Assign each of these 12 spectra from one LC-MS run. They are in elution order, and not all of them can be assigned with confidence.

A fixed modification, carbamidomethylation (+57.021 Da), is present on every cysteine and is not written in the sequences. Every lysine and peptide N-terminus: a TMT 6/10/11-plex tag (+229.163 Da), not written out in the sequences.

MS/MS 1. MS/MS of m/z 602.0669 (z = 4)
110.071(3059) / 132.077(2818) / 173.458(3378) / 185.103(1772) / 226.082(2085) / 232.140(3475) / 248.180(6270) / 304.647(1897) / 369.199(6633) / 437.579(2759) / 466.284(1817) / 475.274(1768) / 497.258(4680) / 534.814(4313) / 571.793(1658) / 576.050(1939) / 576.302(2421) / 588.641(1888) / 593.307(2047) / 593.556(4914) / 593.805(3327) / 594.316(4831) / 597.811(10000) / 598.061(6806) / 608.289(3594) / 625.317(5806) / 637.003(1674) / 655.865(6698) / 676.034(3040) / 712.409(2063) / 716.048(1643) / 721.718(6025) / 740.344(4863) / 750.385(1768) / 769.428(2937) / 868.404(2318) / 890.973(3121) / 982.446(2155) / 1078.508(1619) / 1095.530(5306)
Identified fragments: y2 +GR = 232.140; y3 +H = 369.199; y3 2+ = 185.103; y4 +Q = 497.258; y5 +Q = 625.317; y6 +D = 740.344; y7 +Q = 868.404; y8 +N = 982.446; y9 +L = 1095.530; b7 2+ = 655.865; b7 3+ = 437.579; b8 2+ +L = 712.409; b8 3+ = 475.274; b9 2+ +N = 769.428; b11 2+ +QD = 890.973; b11 3+ = 594.316; b12 3+ +Q = 637.003; y5-NH3 = 608.289; y5-NH3 2+ = 304.647; y9-NH3 = 1078.508; parent-NH3 4+ = 597.811; immonium H = 110.071; parent-NH3 4+ M+1 = 598.061
Peptide call: NQHQTKN[+0.9840]LNQDQQHGR
Conf.: very likely
Also possible: N[+0.9840]QHQTKNLNQDQQHGR, long shot
The fragments leave the site open.
Elemental formula: C93[13C]8H163N33[15N]2O33
Mass error: +1.0 ppm
Bonds covered: 8 of 15
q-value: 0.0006
Protein's organism: Homo sapiens

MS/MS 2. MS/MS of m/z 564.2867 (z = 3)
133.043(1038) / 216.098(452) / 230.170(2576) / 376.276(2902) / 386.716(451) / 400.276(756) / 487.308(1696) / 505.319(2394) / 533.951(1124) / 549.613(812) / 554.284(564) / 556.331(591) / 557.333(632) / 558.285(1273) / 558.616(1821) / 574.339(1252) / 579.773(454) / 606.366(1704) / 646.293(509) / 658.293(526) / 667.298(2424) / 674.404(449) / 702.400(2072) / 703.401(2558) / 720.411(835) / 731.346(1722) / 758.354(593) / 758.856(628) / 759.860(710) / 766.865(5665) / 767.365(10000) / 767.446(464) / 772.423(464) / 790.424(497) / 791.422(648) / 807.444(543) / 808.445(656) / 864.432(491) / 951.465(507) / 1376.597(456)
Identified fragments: none made
Peptide call: unassigned

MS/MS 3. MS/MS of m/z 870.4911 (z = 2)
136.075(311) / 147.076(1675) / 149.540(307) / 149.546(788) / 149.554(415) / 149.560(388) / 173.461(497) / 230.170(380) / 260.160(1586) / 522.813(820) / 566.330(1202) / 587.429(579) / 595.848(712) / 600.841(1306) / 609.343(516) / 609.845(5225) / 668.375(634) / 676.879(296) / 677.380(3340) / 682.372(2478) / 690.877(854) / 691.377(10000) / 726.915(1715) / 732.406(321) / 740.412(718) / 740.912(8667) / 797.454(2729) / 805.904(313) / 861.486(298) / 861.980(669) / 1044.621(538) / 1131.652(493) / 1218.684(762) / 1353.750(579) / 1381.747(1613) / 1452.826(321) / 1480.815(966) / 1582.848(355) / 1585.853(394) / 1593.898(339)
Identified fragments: y1 +Q = 147.076; y2 +L = 260.160; b1 +K = 587.429; b6 = 1044.621; b6 2+ = 522.813; b7 +S = 1131.652; b7 2+ = 566.330; b8 +S = 1218.684; b8 2+ = 609.845; b9 +Y = 1381.747; b9 2+ = 691.377; b10 +V = 1480.815; b10 2+ = 740.912; b11 +L = 1593.898; b11 2+ = 797.454; b8-H2O 2+ = 600.841; b9-H2O 2+ = 682.372; a9 = 1353.750; a10 = 1452.826; parent-H2O 2+ = 861.486; parent-NH3 2+ = 861.980; immonium Y = 136.075; intact tag = 230.170
Peptide call: KQGGSQSSYVLQ
Conf.: near certain
Elemental formula: C70[13C]8H128N18[15N]2O24
Mass error: +3.3 ppm
Bonds covered: 7 of 11
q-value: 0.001
Protein's organism: Homo sapiens

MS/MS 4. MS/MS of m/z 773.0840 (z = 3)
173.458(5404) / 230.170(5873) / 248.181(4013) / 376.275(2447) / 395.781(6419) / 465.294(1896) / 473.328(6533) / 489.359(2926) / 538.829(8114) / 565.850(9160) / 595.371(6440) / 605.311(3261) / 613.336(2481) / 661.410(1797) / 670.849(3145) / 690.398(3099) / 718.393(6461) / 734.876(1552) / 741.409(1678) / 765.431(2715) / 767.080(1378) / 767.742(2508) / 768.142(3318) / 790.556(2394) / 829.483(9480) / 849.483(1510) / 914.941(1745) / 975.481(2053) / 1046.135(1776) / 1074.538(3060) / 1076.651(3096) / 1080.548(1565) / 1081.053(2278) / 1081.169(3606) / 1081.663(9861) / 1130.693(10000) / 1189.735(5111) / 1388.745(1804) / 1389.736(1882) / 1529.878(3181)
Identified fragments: y1 +K = 376.275; y2 +I = 489.359; y4 +GD = 661.410; y6 +ST = 849.483; b6 2+ = 613.336; b7 2+ +D = 670.849; b8 2+ +Q = 734.876; b12 2+ = 914.941; parent-H2O 3+ = 767.080; intact tag = 230.170
Peptide call: LKSYCN[+0.9840]DQSTGDIK
Conf.: likely

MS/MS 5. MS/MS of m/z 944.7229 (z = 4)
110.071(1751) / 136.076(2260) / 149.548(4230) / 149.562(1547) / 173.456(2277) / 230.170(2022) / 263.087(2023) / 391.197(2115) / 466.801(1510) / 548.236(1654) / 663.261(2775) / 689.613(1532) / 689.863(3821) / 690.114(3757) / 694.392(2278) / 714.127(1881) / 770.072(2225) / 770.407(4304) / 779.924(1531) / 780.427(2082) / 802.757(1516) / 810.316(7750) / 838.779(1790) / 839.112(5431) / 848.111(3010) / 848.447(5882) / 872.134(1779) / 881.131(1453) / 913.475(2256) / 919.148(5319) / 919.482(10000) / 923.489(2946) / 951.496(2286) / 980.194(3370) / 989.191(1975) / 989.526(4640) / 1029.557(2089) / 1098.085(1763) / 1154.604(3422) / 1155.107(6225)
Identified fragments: y2 +DE = 263.087; y7 = 810.316; b4 2+ = 466.801; b8 2+ = 694.392; b10 2+ +GN = 779.924; b11 2+ +H = 848.447; b16 2+ = 1154.604; b16 3+ = 770.072; b18 3+ +PH = 848.111; b19 3+ +V = 881.131; b20 3+ +N = 919.148; b21 3+ +P = 951.496; b22 3+ +L = 989.191; int PTGYE = 548.236; int PTGYED = 663.261; immonium H = 110.071; immonium Y = 136.076; intact tag = 230.170; b16 3+ M+1 = 770.407; b10 2+ M+1 = 780.427; b20 3+ M+1 = 919.482; b22 3+ M+1 = 989.526; b16 2+ M+1 = 1155.107
Peptide call: TKPFPWGDGNHTLFHNPHVNPLPTGYEDE with an M+1 precursor
Conf.: long shot
Also possible: TKPFPWGDGNHTLFHNPHVN[+0.9840]PLPTGYEDE, long shot; TKPFPWGDGNHTLFHN[+0.9840]PHVNPLPTGYEDE, long shot; TKPFPWGDGN[+0.9840]HTLFHNPHVNPLPTGYEDE, long shot

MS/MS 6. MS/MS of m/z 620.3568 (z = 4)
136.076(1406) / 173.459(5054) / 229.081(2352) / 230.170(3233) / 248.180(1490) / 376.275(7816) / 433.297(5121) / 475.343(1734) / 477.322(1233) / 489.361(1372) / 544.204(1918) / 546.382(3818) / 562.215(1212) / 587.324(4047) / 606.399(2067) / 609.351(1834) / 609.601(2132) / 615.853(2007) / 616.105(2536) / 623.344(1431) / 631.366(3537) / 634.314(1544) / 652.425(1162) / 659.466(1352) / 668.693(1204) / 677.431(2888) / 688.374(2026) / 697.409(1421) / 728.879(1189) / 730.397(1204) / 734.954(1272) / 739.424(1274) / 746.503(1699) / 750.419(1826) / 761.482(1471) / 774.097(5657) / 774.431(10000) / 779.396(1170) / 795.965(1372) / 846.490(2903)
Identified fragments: y1 +K = 376.275; y2 +V = 475.343; y6 2+ = 606.399; y8 2+ +E[+21.9819]D = 739.424; y9 2+ +L = 795.965; y10 2+ +T = 846.490; y12 3+ +TV = 631.366; b3 +ELD = 587.324; b4 +T = 688.374; b13 3+ = 668.693; parent-H2O 4+ = 615.853; parent-NH3 4+ = 616.105; intact tag = 230.170
Peptide call: ELDTVTLEDIKEHVK with a sodium ion in place of a proton (+21.982 Da); the site is not settled
Conf.: very likely
Protein's organism: Homo sapiens

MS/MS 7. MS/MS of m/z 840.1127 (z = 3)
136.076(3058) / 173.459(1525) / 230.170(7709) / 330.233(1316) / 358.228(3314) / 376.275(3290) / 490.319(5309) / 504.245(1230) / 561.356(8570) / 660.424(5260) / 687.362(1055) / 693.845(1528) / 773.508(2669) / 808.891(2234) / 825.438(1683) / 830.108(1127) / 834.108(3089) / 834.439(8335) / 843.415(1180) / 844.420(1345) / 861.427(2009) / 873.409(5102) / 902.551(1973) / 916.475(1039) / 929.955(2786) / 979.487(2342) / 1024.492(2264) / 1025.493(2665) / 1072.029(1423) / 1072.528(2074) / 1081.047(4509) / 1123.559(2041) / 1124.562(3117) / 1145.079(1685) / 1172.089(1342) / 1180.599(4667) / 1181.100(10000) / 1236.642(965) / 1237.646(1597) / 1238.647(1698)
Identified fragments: y1 +K = 376.275; y2 +N = 490.319; y3 +A = 561.356; y4 +V = 660.424; y5 +L = 773.508; y6 +E = 902.551; y18 2+ = 1081.047; b1 +Q = 358.228; b5 = 687.362; b7 +SS = 861.427; b8 +Y = 1024.492; b9 +V = 1123.559; b10 +L = 1236.642; y18-NH3 2+ = 1072.528; b7-H2O = 843.415; a1 = 330.233; parent-H2O 3+ = 834.108; parent-NH3 3+ = 834.439; immonium Y = 136.076; intact tag = 230.170; b8 M+1 = 1025.493
Peptide call: QGGSQSSYVLQTEELVANK with a sodium ion in place of a proton (+21.982 Da) (unlocalised)
Conf.: very likely
Protein's organism: Homo sapiens

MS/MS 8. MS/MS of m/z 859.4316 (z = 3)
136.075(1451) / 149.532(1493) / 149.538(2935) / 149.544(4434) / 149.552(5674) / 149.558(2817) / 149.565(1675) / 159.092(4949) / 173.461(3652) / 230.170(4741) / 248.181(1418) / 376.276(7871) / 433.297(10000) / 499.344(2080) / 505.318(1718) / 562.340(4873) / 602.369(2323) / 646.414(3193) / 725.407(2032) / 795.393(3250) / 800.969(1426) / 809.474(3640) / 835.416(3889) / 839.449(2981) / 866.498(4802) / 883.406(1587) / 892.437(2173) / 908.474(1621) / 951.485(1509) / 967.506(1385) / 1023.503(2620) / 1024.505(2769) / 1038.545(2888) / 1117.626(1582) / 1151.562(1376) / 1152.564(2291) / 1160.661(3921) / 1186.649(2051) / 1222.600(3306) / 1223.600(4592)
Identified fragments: y1 +K = 376.276; y2 +E = 505.318; y3 +G = 562.340; y4 +Y = 725.407; y5 +N = 839.449; y6 +Q = 967.506; y7 +A = 1038.545; b4 = 795.393; b5 +L = 908.474; b6 +D = 1023.503; b7 +Q = 1151.562; b8 +A = 1222.600; immonium Y = 136.075; immonium W = 159.092; intact tag = 230.170; b6 M+1 = 1024.505; b7 M+1 = 1152.564; b8 M+1 = 1223.600
Peptide call: CYLELDQAWQAQNYGEK with an M+2 precursor
Conf.: near certain
Elemental formula: C109[13C]8H174N26[15N]2O35S
Bonds covered: 12 of 16
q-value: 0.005
Protein's organism: Homo sapiens

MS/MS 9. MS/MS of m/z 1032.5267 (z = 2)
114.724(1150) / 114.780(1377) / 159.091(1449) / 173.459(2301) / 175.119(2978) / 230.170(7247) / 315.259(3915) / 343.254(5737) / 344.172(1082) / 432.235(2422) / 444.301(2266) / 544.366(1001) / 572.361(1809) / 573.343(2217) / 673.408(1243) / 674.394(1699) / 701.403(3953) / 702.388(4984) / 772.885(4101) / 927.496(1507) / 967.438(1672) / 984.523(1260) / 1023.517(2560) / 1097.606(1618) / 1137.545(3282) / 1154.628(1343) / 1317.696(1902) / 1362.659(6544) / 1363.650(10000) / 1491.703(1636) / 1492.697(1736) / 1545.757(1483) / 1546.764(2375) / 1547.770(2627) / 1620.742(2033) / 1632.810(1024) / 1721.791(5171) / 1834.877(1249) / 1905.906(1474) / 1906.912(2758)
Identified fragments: y1 +R = 175.119; y3 +AW = 432.235; y7 = 967.438; y9 +GL = 1137.545; y11 +PQ = 1362.659; y12 +E = 1491.703; y13 +Q[+0.9840] = 1620.742; y14 +T = 1721.791; b1 +I = 343.254; b2 +T = 444.301; b3 +Q[+0.9840] = 573.343; b4 +E = 702.388; b6 +PQ = 927.496; b7 +G = 984.523; b8 +L = 1097.606; b9 +G = 1154.628; b10 +Y = 1317.696; b12 +WE = 1632.810; y2-NH3 = 344.172; a1 = 315.259; a4 = 674.394; parent-H2O 2+ = 1023.517; immonium W = 159.091; intact tag = 230.170; y12 M+1 = 1492.697
Peptide call: ITQ[+0.9840]EPQGLGYWEAWR
Conf.: likely
Also possible: ITQEPQ[+0.9840]GLGYWEAWR, long shot
The fragments leave the site open.
Protein's organism: Homo sapiens

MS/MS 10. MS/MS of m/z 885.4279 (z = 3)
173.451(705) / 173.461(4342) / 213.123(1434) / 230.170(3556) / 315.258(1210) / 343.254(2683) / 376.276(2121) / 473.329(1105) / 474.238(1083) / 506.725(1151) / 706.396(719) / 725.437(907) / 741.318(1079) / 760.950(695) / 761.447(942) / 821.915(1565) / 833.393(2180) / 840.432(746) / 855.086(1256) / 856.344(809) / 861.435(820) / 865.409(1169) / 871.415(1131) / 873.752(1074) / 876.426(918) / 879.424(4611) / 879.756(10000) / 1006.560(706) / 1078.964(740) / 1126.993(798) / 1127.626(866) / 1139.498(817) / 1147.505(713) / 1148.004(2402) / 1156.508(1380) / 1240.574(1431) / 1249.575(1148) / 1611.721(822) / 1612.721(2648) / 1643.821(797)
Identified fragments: y6 = 741.318; y7 +D = 856.344; y8 2+ +R = 506.725; y20 2+ = 1156.508; b1 +L = 343.254; b5 = 725.437; b20 2+ = 1240.574; y20-H2O 2+ = 1147.505; y20-NH3 2+ = 1148.004; a1 = 315.258; parent-H2O 3+ = 879.424; parent-NH3 3+ = 879.756; intact tag = 230.170
Peptide call: LPIGDVATQYFADRDMFCAGR with a sodium ion in place of a proton (+21.982 Da); the site is not settled
Conf.: toss-up

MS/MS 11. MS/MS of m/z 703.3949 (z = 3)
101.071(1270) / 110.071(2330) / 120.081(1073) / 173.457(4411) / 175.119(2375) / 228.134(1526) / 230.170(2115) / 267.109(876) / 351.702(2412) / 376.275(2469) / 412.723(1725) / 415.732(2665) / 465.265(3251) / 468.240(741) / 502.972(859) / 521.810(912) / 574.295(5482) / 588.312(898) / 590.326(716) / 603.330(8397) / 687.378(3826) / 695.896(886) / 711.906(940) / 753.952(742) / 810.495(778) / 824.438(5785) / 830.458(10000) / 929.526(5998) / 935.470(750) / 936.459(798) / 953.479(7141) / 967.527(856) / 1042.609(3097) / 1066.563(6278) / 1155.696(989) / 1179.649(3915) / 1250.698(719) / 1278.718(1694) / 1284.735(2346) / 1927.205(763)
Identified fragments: y1 +R = 175.119; y5 = 574.295; y6 +I = 687.378; y7 +H = 824.438; y7 2+ = 412.723; y8 +E = 953.479; y9 +I = 1066.563; y10 +L = 1179.649; y10 2+ = 590.326; y11 +V = 1278.718; b4 = 603.330; b6 +VQ = 830.458; b7 +V = 929.526; b8 +L = 1042.609; b9 +I = 1155.696; b10 +E = 1284.735; b16 2+ = 967.527; y8-H2O = 935.470; y8-NH3 = 936.459; y8-H2O 2+ = 468.240; int VQ = 228.134; int EH = 267.109; immonium Q = 101.071; immonium H = 110.071; intact tag = 230.170
Peptide call: NTSAVQVLIEHIGNLDR
Conf.: near certain
Elemental formula: C88[13C]4H155N26[15N]O29
Mass error: +1.9 ppm
Bonds covered: 9 of 16
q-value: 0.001
Protein's organism: Homo sapiens

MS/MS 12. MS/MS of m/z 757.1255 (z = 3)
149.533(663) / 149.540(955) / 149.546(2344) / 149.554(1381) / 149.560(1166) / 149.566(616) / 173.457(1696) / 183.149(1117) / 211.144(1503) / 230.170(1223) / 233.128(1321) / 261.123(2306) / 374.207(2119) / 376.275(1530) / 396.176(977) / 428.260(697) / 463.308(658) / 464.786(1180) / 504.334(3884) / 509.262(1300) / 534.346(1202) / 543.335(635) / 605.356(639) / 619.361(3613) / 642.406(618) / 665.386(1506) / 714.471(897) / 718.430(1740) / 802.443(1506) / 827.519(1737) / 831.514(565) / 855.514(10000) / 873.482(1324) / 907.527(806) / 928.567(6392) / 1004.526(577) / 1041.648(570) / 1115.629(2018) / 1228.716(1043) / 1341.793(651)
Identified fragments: y1 +K = 376.275; y2 +Q = 504.334; y3 +N[+0.9840] = 619.361; y4 +V = 718.430; y5 +L = 831.514; y6 +P = 928.567; y6 2+ = 464.786; y7 +L = 1041.648; b3 +IAE = 543.335; b4 +V = 642.406; b7 +GGV = 855.514; b9 +PY = 1115.629; b10 +L = 1228.716; b11 +L = 1341.793; a7 = 827.519; int LP-CO = 183.149; int LP = 211.144; int PY-CO = 233.128; int PY = 261.123; int PYL = 374.207; intact tag = 230.170
Peptide call: IAEVGGVPYLLPLVN[+0.9840]QK
Conf.: near certain
Elemental formula: C101[13C]8H179N21[15N]2O28
Mass error: +2.1 ppm
Bonds covered: 11 of 16
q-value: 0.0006
Protein's organism: Homo sapiens

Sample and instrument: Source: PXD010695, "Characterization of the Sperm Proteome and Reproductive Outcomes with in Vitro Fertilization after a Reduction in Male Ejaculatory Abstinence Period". The analysed material came from Homo sapiens. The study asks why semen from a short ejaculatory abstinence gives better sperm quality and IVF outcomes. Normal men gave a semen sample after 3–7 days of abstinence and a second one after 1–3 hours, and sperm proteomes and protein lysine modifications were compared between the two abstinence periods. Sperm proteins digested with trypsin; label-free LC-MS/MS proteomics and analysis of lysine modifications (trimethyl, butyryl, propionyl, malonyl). The protein sample was treated with trypsin for digestion. The instrument in this experiment was Orbitrap Fusion; ions were fragmented by HCD.